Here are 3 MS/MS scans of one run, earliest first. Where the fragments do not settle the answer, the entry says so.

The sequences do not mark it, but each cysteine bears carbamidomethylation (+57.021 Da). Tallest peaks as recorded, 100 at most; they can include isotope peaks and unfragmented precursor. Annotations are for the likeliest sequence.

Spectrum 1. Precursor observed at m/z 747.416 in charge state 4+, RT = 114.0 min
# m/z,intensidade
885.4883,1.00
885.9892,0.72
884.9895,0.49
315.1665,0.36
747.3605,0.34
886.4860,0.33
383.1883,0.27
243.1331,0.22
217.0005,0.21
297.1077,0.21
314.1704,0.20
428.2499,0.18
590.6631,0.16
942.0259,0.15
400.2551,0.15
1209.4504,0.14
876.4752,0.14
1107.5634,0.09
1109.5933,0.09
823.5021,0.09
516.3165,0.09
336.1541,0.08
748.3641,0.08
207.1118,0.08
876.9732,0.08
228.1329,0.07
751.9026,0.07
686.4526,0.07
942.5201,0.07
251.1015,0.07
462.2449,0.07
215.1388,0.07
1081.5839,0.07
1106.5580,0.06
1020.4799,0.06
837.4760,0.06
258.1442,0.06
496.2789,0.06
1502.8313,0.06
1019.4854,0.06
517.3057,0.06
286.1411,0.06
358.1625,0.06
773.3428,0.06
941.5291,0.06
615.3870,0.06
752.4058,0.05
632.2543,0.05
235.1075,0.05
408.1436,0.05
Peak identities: y6 = 686.4526; y7 +H = 823.5021; y9 +Q(deam)E = 1081.5839; y13 = 1502.8313; y13++ = 751.9026; y16++ +PGI = 885.4883; y16+++ = 590.6631; y17++ +I = 942.0259; y20++ +TAY = 1109.5933; b3 +LSN = 315.1665; b4 +L = 428.2499; b9 = 941.5291; y16-H2O++ = 876.4752; a4 = 400.2551; internal AY-CO = 207.1118; internal IE-CO = 215.1388; internal NL = 228.1329; internal AY = 235.1075; internal IE = 243.1331; internal TAY = 336.1541; internal PGIGH = 462.2449; y13++ isotope = 752.4058; y16-H2O++ isotope = 876.9732; y16++ isotope = 885.9892; y16++ 2nd isotope = 886.4860; y17++ isotope = 942.5201
Candidate peptides:
* LSNLIEVTAYIPGIGHNLQ(deam)EHSVVLIR | 0.60
* LSNLIEVTAYIPGIGHN(deam)LQEHSVVLIR | 0.25
Localization is not certain.

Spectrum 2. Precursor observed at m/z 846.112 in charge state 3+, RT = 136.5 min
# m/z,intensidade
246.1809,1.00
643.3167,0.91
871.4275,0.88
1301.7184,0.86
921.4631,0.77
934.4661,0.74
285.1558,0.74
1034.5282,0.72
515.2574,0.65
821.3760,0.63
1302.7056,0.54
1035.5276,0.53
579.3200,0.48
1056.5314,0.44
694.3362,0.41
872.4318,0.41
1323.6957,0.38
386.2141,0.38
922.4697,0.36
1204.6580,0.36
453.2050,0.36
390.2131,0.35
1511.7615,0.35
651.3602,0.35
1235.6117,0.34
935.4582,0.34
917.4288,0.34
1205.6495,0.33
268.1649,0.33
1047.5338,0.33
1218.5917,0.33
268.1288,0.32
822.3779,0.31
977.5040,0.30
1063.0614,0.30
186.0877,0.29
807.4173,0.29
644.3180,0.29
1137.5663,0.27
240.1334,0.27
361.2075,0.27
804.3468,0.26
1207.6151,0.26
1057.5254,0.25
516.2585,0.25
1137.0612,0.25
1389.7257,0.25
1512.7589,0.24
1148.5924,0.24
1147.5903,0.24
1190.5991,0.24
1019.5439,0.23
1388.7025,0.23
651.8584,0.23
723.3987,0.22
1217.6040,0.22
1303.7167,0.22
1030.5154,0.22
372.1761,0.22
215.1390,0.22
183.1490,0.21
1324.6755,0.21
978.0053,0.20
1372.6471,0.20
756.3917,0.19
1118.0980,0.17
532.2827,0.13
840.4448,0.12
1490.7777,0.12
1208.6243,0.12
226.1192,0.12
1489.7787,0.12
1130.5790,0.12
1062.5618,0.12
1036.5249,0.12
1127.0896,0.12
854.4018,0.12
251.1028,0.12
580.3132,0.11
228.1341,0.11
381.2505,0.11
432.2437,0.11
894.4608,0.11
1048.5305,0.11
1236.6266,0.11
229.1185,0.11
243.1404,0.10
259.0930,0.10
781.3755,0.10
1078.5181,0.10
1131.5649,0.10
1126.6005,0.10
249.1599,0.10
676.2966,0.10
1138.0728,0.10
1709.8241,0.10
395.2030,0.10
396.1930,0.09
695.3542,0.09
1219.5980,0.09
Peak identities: y2 +VK = 246.1809; y3 +D = 361.2075; y4 +A = 432.2437; y5 +F = 579.3200; y6 +D = 694.3362; y7 +L = 807.4173; y8 +N = 921.4631; y11 +GLI = 1204.6580; y12 +P = 1301.7184; y12++ = 651.3602; y14 +TS = 1489.7787; y18++ = 977.5040; y20++ +GI = 1062.5618; y21++ +Q = 1126.6005; b2 +QG = 186.0877; b3 +V = 285.1558; b8 = 821.3760; b9 +L = 934.4661; b10 +I = 1047.5338; b11 +T = 1148.5924; b12 +S = 1235.6117; b14 +PG = 1389.7257; y21-NH3++ = 1118.0980; b3-NH3 = 268.1288; b4-H2O = 395.2030; b4-NH3 = 396.1930; b5-NH3 = 453.2050; b8-NH3 = 804.3468; b9-NH3 = 917.4288; b10-NH3 = 1030.5154; b11-H2O = 1130.5790; b11-NH3 = 1131.5649; b12-H2O = 1217.6040; b12-NH3 = 1218.5917; b14-NH3 = 1372.6471; a10 = 1019.5439; prec-NH3+++ = 840.4448; internal IT = 215.1390; internal VQ = 228.1341; internal LD = 229.1185; internal PGL = 268.1649; internal PGLI = 381.2505; y12++ isotope = 651.8584; b8 isotope = 822.3779; y8 isotope = 922.4697; y18++ isotope = 978.0053; b10 isotope = 1048.5305; y20++ isotope = 1063.0614; b12-NH3 isotope = 1219.5980; y14 isotope = 1490.7777
Candidate peptides:
* QGVQGITDLITSPGLINLDFADVK with a sodium ion in place of a proton (+21.982 Da) (unlocalised) | 0.90

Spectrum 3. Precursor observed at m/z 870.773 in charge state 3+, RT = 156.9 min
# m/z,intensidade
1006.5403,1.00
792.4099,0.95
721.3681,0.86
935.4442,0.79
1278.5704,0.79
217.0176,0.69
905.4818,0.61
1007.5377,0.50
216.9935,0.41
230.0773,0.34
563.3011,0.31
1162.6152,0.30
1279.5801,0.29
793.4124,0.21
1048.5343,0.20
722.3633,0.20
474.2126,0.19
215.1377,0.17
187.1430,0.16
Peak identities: y5 = 563.3011; y7 +SA = 721.3681; y8 +A = 792.4099; y9 +L = 905.4818; y10 +T = 1006.5403; y12 +GV = 1162.6152; b5 = 474.2126; b9 = 935.4442; b10 +I = 1048.5343; b12 +DD = 1278.5704; internal TL-CO = 187.1430; internal TL = 215.1377; y8 isotope = 793.4124; y10 isotope = 1007.5377; b12 isotope = 1279.5801
Candidate peptides:
* SN(deam)TGIYAQVIDDVAGVTLASASTLDK | 0.80

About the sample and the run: The sample comes from Streptococcus mutans serotype C. Recorded for this sample: material: cytoplasmic membrane; medium: Terleckyj defined medium; genotype: sfp deletion. Protein cleavage by trypsin. Measured on Q Exactive HF.